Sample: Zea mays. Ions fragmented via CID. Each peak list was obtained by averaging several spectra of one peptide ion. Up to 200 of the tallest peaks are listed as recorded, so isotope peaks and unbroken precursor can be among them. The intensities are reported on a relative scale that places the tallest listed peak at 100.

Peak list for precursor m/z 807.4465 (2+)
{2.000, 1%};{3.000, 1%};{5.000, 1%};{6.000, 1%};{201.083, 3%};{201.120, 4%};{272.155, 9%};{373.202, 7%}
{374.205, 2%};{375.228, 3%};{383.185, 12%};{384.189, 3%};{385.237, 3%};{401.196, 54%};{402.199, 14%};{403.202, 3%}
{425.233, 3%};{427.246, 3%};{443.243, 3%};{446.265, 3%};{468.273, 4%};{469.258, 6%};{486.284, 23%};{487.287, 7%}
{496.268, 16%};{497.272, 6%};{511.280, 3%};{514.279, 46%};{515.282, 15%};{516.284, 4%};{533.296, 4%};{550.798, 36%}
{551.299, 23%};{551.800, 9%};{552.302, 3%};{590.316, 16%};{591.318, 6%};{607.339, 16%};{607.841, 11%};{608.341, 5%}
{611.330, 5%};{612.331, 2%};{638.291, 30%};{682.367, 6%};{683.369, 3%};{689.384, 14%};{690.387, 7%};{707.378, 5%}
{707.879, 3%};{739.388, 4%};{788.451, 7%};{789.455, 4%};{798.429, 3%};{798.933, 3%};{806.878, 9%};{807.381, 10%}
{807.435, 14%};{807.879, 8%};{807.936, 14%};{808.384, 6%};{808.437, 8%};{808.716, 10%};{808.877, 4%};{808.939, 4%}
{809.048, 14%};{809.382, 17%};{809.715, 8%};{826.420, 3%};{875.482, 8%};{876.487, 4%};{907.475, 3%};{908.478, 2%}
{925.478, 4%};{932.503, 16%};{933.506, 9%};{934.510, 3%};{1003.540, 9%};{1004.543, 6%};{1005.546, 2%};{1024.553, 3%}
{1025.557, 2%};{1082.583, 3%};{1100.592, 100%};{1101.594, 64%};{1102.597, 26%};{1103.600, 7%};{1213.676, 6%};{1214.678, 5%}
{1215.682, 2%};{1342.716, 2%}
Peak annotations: 375.228 (y(3)+), 446.265 (y(4)+), 533.296 (y(5)+), 590.316 (y(6)+), 689.384 (y(7)+), 788.451 (y(8)+), 875.482 (y(9)+), 932.503 (y(10)+), 1003.540 (y(11)+), 1100.592 (y(12)+), 550.798 (y(12)++), 1213.676 (y(13)+), 607.339 (y(13)++), 1342.716 (y(14)+), 707.378 (y(15)++), 201.120 (b(2)+), 272.155 (b(3)+), 401.196 (b(4)+), 514.279 (b(5)+), 611.330 (b(6)+), 682.367 (b(7)+), 739.388 (b(8)+), 826.420 (b(9)+), 925.478 (b(10)+), 1024.553 (b(11)+), 1082.583 (y(12)-H2O+), 383.185 (b(4)-H2O+), 496.268 (b(5)-H2O+), 907.475 (b(10)-H2O+), 373.202 (a(4)+), 486.284 (a(5)+), 798.429 (p-H2O++), 807.435 (p++), 201.083 (internal-AE), 427.246 (internal-LAEL), 511.280 (internal-PAGSVV), 374.205 (a(4)+ isotope), 384.189 (b(4)-H2O+ isotope), 402.199 (b(4)+ isotope), 403.202 (b(4)+ 2nd isotope), 487.287 (a(5)+ isotope), 497.272 (b(5)-H2O+ isotope), 515.282 (b(5)+ isotope), 516.284 (b(5)+ 2nd isotope), 551.299 (y(12)++ isotope), 551.800 (y(12)++ 2nd isotope), 552.302 (y(12)++ 3rd isotope), 591.318 (y(6)+ isotope), 607.841 (y(13)++ isotope), 608.341 (y(13)++ 2nd isotope), 612.331 (b(6)+ isotope), 683.369 (b(7)+ isotope), 690.387 (y(7)+ isotope), 707.879 (y(15)++ isotope), 789.455 (y(8)+ isotope), 798.933 (p-H2O++ isotope), 807.936 (p++ isotope), 808.437 (p++ 2nd isotope), 808.939 (p++ 3rd isotope), 876.487 (y(9)+ isotope), 908.478 (b(10)-H2O+ isotope), 933.506 (y(10)+ isotope), 934.510 (y(10)+ 2nd isotope), 1004.543 (y(11)+ isotope), 1005.546 (y(11)+ 2nd isotope), 1025.557 (b(11)+ isotope), 1101.594 (y(12)+ isotope), 1102.597 (y(12)+ 2nd isotope), 1103.600 (y(12)+ 3rd isotope), 1214.678 (y(13)+ isotope), 1215.682 (y(13)+ 2nd isotope)
Top hit: SLAELPAGSVVGSASLR (prob. 99%)
Calculated mass: 1612.8784 Da
Explained intensity: 85%
Bonds covered: 13 of 16